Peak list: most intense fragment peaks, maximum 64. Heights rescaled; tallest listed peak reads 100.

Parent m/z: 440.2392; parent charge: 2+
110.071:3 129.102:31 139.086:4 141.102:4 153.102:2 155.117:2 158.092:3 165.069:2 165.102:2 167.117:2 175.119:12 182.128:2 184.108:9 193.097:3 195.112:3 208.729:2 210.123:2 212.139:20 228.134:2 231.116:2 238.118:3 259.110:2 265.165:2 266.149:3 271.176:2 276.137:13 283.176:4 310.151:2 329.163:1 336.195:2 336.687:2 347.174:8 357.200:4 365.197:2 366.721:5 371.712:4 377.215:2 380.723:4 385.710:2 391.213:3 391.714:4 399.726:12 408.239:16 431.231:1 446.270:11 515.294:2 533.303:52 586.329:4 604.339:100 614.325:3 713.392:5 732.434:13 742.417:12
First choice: M[Oxidation]KASGTLR
Estimated probability: 99%
Next best: n/a
Modified residues: oxidation on M1
Bond coverage: 5 of 7
Order not shown by the fragments: G5-L7
What each peak is: y6 at 604.34 | y5 at 533.30 | b2-CH4SO at 212.14 | precursor-CH4SO²⁺ at 408.24 | y7 at 732.43 | b2 at 276.14 | y1 at 175.12 | y4 at 446.27 | b3 at 347.17 | y7²⁺ at 366.72 | b3-CH4SO at 283.18 | y6-H2O at 586.33 | y1-NH3 at 158.09 | y2-NH3 at 271.18 | b2-NH3 at 259.11 | y5-H2O at 515.29 | b3-H2O at 329.16 | precursor-H2O²⁺ at 431.23

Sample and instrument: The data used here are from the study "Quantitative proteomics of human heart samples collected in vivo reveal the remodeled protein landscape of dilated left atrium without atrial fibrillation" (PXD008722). Biological source: Homo sapiens. Recorded for this sample: material: right atrium biopsy; clinical group: mitral valve regurgitation; fraction: 11. The digesting enzyme was trypsin. Acquisition: HCD on Q Exactive.